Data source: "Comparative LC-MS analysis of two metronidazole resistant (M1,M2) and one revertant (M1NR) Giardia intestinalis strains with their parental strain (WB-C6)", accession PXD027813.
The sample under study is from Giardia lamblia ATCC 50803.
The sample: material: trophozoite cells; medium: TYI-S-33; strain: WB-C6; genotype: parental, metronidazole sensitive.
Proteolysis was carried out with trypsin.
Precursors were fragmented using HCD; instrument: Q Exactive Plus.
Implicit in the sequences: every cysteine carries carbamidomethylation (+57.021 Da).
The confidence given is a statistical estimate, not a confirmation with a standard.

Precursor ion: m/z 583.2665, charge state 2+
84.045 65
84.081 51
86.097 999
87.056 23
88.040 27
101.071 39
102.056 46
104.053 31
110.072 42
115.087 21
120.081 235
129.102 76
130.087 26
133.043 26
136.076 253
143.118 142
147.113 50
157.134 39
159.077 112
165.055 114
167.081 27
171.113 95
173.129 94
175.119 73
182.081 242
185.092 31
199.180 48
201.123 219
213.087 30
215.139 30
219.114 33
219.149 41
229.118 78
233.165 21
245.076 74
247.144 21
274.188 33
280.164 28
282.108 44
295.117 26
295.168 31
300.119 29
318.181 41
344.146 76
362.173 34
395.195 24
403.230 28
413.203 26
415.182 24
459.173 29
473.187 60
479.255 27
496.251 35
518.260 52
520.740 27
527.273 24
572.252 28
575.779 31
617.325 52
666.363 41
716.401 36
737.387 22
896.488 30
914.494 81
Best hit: DLDEVDPSLY (0.90)
Matched intensity: 53% | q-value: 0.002 | Source protein: Uncharacterized protein (GL50803_0017249, A8BAF5) | Position in protein: 1551-1560 | Taxon: Giardia intestinalis | Specificity: one end was not made by the enzyme
Peak assignments: 84.045: E-H2O immonium; 86.097: L/I immonium; 88.040: a1; 102.056: E immonium; 136.076: Y immonium; 167.081: int(PS-H2O); 182.081: y1; 185.092: int(PS); 201.123: a2; 213.087: int(DP); 229.118: b2; 245.076: int(DE); 282.108: int(DPS-H2O); 295.168: y2; 300.119: int(DPS); 344.146: b3; 413.203: int(DPSL); 459.173: int(DEVD); 473.187: b4; 479.255: y4; 572.252: b5